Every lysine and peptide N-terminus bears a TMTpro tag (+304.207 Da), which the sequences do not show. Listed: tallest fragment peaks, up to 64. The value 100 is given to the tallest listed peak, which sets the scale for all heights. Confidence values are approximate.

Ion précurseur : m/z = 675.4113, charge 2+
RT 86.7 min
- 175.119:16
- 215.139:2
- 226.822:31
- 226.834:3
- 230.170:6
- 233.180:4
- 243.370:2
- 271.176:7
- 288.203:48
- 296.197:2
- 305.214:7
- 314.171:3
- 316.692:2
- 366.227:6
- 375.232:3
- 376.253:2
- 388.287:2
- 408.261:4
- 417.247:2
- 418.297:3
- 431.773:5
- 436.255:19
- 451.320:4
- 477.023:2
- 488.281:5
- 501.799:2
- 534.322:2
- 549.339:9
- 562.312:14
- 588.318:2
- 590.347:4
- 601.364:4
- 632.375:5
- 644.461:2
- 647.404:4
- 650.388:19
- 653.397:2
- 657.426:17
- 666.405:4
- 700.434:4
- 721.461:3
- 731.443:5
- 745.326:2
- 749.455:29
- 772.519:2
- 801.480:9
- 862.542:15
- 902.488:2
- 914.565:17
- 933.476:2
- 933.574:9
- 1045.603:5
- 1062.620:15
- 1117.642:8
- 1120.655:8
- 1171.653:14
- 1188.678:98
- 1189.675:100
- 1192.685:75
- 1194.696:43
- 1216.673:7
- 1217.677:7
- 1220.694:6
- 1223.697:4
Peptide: MLTVIAEIR - 0.99
Mods: only the fixed ones; Calculated mass: 1348.8073 Da; Intensity explained: 34%; Precursor neutral mass: 1348.808 Da
Labelled peaks: 288.203 y2, 749.455 b4, 436.255 b1, 650.388 b3, 914.565 y8, 175.119 y1, 862.542 b5, 1062.620 b7, 801.480 y7, 933.574 b6, 549.339 b2, 305.214 tag ion, 271.176 y2-17, 731.443 b4-18, 488.281 y4, 632.375 b3-18, 666.405 precursor-18(2+), 601.364 y5, 700.434 y6, 408.261 a1, 314.171 int(IAE), 721.461 a4, 417.247 y3

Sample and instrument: Proteolysis: trypsin. Acquisition instrument: Orbitrap Fusion Lumos.